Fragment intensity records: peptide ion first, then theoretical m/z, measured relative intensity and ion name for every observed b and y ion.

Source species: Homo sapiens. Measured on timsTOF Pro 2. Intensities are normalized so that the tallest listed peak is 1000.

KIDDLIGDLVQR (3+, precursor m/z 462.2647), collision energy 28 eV
(303.178,174) [y2]  (357.213,310) [b3]  (402.246,533) [y3]  (472.240,235) [b4]  (515.330,257) [y4]  (585.324,516) [b5]  (630.357,465) [y5]  (687.378,1000) [y6]  (698.408,174) [b6]  (800.462,162) [y7]
(870.457,136) [b8]  (983.541,155) [b9]

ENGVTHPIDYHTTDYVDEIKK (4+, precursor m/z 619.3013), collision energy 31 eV
(388.292,625) [y3]  (517.334,602) [y4]  (632.361,614) [y5]  (638.289,557) [b6]  (894.493,1000) [y7]  (918.954,614) [y15++]  (1110.568,523) [y9]

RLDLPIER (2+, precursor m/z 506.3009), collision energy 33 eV
(304.162,207) [y2]  (385.219,1000) [b3]  (417.246,181) [y3]  (498.303,230) [b4]  (514.298,310) [y4]  (595.356,34) [b5]  (627.382,336) [y5]  (708.440,287) [b6]  (742.409,581) [y6]  (837.483,273) [b7]
(855.493,382) [y7]

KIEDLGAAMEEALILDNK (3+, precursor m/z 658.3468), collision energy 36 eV
(261.156,184) [y2]  (364.203,108) [b7++]  (371.229,141) [b3]  (376.183,354) [y3]  (399.721,135) [b8++]  (465.242,163) [b9++]  (486.256,163) [b4]  (489.267,490) [y4]  (522.782,127) [y9++]  (529.763,167) [b10++]
(594.284,306) [b11++]  (599.340,153) [b5]  (602.351,729) [y5]  (629.803,112) [b12++]  (656.361,194) [b6]  (659.340,138) [y12++]  (715.435,200) [y6]  (727.398,582) [b7]  (786.472,365) [y7]  (798.436,1000) [b8]
(799.429,389) [b15++]  (915.515,291) [y8]  (929.476,357) [b9]  (1044.557,249) [y9]  (1058.519,175) [b10]  (1175.598,93) [y10]  (1187.561,49) [b11]  (1258.598,179) [b12]  (1371.682,58) [b13]

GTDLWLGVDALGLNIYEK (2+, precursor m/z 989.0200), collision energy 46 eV
(274.103,220) [b3]  (276.155,546) [y2]  (387.187,568) [b4]  (439.219,282) [y3]  (552.303,179) [y4]  (573.267,1000) [b5]  (666.346,330) [y5]  (686.351,648) [b6]  (743.372,319) [b7]  (779.430,688) [y6]
(836.451,509) [y7]  (842.441,260) [b8]  (949.535,678) [y8]  (957.468,205) [b9]  (1020.572,410) [y9]  (1028.505,253) [b10]  (1135.599,886) [y10]  (1141.589,234) [b11]  (1198.610,205) [b12]  (1234.668,201) [y11]
(1291.689,593) [y12]  (1404.773,374) [y13]  (1425.737,117) [b14]  (1590.853,161) [y14]

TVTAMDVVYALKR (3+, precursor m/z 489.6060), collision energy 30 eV
(244.171,100) [y4++]  (302.171,108) [b3]  (303.214,55) [y2]  (325.703,116) [y5++]  (373.208,80) [b4]  (375.237,80) [y6++]  (416.298,242) [y3]  (424.771,134) [y7++]  (482.285,70) [y8++]  (487.335,398) [y4]
(504.249,58) [b5]  (547.805,148) [y9++]  (583.324,122) [y10++]  (619.276,82) [b6]  (633.847,41) [y11++]  (650.398,314) [y5]  (683.382,61) [y12++]  (718.344,34) [b7]  (749.467,1000) [y6]  (817.412,8) [b8]
(848.535,7) [y7]  (963.562,277) [y8]  (1094.603,261) [y9]  (1165.640,50) [y10]  (1266.688,44) [y11]

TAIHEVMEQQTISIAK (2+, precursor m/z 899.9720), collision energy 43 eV
(418.266,593) [y4]  (423.235,343) [b4]  (531.350,379) [y5]  (552.278,471) [b5]  (632.398,336) [y6]  (651.346,564) [b6]  (760.456,371) [y7]  (782.387,529) [b7]  (888.515,293) [y8]  (911.429,421) [b8]
(1017.557,1000) [y9]  (1039.488,322) [b9]  (1148.598,350) [y10]  (1167.546,493) [b10]  (1247.666,322) [y11]  (1376.709,329) [y12]  (1381.678,493) [b12]  (1581.794,343) [b14]